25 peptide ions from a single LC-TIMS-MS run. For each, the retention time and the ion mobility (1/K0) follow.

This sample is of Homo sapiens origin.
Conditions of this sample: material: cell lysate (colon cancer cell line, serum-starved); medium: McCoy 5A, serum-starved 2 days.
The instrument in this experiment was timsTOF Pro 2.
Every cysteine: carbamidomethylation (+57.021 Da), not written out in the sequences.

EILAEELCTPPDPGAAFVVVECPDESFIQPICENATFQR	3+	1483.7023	97.5	1.230
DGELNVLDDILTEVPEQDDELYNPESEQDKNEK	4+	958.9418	96.1	0.946
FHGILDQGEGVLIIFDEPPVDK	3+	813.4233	93.3	0.900
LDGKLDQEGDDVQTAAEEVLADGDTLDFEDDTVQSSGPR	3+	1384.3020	89.7	1.166
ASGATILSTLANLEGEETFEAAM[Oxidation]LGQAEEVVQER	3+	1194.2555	99.1	1.150
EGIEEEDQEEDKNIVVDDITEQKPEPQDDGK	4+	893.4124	52.2	0.881
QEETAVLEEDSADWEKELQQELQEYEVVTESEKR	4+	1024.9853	95.6	1.131
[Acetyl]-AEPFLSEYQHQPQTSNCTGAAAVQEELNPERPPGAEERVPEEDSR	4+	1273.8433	68.1	1.037
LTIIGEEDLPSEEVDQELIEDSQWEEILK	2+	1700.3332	98.4	1.497
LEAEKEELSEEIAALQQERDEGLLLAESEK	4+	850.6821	80.9	0.911
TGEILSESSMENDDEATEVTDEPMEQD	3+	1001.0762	68.3	0.972
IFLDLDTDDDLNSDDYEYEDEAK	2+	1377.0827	79.3	1.317
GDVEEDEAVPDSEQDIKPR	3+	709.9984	35.2	0.871
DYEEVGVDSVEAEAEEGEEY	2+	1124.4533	74.2	1.170
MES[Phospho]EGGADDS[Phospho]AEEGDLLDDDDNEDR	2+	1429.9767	61.3	1.251
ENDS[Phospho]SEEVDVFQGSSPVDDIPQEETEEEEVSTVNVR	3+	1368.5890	83.7	1.154
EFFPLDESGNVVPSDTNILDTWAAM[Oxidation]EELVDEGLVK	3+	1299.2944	100.3	1.141
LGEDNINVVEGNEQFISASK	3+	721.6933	62.7	0.897
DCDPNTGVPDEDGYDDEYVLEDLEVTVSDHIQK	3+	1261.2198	95.3	1.127
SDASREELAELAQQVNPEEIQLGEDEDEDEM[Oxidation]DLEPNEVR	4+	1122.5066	82.4	1.004
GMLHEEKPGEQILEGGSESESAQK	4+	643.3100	34.6	0.814
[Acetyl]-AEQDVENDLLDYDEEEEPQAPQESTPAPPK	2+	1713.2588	79.0	1.483
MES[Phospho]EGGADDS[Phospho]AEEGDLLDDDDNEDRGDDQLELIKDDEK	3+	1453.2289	71.3	1.153
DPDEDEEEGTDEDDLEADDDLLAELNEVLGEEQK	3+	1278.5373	100.3	1.112
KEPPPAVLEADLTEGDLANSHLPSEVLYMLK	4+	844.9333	94.2	0.902